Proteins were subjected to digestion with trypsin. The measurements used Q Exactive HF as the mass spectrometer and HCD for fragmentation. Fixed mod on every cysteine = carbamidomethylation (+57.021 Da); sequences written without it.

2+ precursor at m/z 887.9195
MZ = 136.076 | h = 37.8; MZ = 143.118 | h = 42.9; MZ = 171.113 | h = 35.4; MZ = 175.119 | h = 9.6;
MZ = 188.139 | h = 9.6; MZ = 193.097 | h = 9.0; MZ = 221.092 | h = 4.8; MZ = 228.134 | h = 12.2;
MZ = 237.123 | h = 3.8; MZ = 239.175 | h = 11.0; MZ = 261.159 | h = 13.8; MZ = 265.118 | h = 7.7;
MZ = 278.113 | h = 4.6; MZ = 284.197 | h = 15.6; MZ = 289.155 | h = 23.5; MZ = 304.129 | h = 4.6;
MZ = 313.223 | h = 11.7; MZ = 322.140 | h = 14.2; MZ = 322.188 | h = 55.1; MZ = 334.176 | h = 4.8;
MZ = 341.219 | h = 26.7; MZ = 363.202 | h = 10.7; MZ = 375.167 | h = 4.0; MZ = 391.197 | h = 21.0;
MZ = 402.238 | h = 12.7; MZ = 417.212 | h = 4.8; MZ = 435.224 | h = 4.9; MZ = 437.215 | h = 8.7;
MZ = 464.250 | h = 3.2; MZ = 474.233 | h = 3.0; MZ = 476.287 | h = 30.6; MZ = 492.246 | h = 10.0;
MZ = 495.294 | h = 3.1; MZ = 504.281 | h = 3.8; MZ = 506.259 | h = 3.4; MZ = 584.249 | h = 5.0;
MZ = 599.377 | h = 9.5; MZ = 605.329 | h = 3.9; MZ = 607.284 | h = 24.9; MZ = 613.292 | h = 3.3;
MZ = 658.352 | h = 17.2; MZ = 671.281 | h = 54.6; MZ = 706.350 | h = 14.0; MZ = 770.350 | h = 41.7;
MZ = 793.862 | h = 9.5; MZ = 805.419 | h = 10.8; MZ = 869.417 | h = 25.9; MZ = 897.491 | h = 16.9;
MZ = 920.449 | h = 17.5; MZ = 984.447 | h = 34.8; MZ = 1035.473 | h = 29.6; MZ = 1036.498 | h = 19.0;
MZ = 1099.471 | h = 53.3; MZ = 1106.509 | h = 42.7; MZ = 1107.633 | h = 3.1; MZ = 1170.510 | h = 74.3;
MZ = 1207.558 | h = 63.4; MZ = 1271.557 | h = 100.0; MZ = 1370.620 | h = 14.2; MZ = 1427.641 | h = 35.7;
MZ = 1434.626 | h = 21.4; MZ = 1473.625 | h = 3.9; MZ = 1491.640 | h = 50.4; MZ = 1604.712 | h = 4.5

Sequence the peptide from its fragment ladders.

Converting the precursor at m/z 887.9195 (2+) to neutral mass gives 1773.824 Da.

The y ladder begins at 19.018 (water plus a proton) and is read from the C-terminus:
y1 175.119: +156.101 = R
y2 322.188: +147.069 = F
y3 437.215: +115.027 = D
y4 584.249: +147.034 = M(+15.99)
y5 671.281: +87.032 = S
y6 770.350: +99.069 = V
y7 869.417: +99.067 = V
y8 984.447: +115.030 = D
y9 1099.471: +115.024 = D
y10 1170.510: +71.039 = A
y11 1271.557: +101.047 = T
y12 1434.626: +163.069 = Y
y13 1491.640: +57.014 = G
y14 1604.712: +113.072 = L/I
The gap from the last y ion to the whole peptide (MH+) is 170.12, which corresponds to a gap that could be A + V, or G + L/I

b series, N-terminal residue first, counted from a proton (1.007):
b2 171.113: +170.106 = a gap that could be A + V, or G + L/I
b3 284.197: +113.084 = L/I
b4 341.219: +57.022 = G
b5 504.281: +163.062 = Y
b6 605.329: +101.048 = T

Combined: [gap 170.106]LGYTADDVVSM(+15.99)DFR. These steps give only the mass of each gap. L stands for leucine or isoleucine, which have the same mass.

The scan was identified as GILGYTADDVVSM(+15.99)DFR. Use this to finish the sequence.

170.106 = GI (calculated 170.106)
Its calculated mass is 1773.824 Da, and the precursor gives 1773.824.

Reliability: near certain
Fragment assignments: 136.08: immonium Y; 143.12: a(2); 171.11: b(2); 175.12: y(1); 193.10: int(GY-28); 221.09: int(GY); 237.12: int(YT-28); 265.12: int(YT); 284.20: b(3); 304.13: int(GYT-18); 313.22: a(4); 322.14: int(GYT); 322.19: y(2); 334.18: int(LGY); 341.22: b(4); 435.22: int(LGYT); 437.22: y(3); 476.29: a(5); 504.28: b(5); 584.25: y(4); 605.33: b(6); 607.28: y(5)-64; 658.35: b(7)-18; 671.28: y(5); 706.35: y(6)-64; 770.35: y(6); 793.86: y(14)-18^2; 805.42: y(7)-64; 869.42: y(7); 920.45: y(8)-64; 984.45: y(8); 1035.47: y(9)-64; 1099.47: y(9); 1106.51: y(10)-64; 1170.51: y(10); 1207.56: y(11)-64; 1271.56: y(11); 1370.62: y(12)-64; 1427.64: y(13)-64; 1434.63: y(12); 1473.63: y(13)-18; 1491.64: y(13); 1604.71: y(14)